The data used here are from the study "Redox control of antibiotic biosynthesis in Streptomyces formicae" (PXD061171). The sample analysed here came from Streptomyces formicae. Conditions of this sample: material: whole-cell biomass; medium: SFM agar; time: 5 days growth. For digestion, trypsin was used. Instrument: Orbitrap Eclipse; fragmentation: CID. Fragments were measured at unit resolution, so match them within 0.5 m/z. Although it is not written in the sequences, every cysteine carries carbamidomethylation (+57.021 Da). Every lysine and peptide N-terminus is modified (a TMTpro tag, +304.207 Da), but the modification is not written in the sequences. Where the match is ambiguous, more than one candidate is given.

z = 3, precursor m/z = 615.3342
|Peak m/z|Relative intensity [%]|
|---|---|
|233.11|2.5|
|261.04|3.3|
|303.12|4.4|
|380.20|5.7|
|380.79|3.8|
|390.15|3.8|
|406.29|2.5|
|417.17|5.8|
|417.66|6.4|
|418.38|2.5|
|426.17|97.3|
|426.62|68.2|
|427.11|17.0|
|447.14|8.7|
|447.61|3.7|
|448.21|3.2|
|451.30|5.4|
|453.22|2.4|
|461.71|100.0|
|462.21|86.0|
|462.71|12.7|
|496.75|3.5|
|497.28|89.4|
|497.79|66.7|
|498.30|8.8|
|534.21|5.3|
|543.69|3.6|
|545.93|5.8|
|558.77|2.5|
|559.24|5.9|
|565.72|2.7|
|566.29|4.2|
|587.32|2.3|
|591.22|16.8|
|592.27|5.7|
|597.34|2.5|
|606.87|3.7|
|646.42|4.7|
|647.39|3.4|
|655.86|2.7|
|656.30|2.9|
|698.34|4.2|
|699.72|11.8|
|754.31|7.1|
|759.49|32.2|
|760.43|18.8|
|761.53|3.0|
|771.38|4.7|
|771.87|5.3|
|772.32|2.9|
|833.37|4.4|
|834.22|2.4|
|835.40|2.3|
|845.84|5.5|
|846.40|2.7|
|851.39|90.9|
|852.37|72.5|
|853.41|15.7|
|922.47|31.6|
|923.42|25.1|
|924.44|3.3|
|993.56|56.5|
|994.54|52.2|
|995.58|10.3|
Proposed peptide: LLDLYAPYGSGSGAR (confidence 0.99)
Elemental formula: C77[13C]7H131N19[15N]2O25; Explained intensity: 52%; Bonds covered: 10 of 14; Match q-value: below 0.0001; Species: Streptomyces formicae; Measured neutral mass: 1842.981 Da
Identified fragments:
461.71 y10++
426.17 y9++
851.39 y9
497.28 b6++
993.56 b6
759.49 b4
922.47 y10 or b5
760.43 b4 13C
591.22 y7
699.72 b10++
447.14 y5
754.31 y8
545.93 b7++
592.27 y7 13C
534.21 y6
771.38 b12++
646.42 b3
303.12 y3
833.37 y9-H2O
390.15 y4
655.86 b9++
834.22 y9-H2O 13C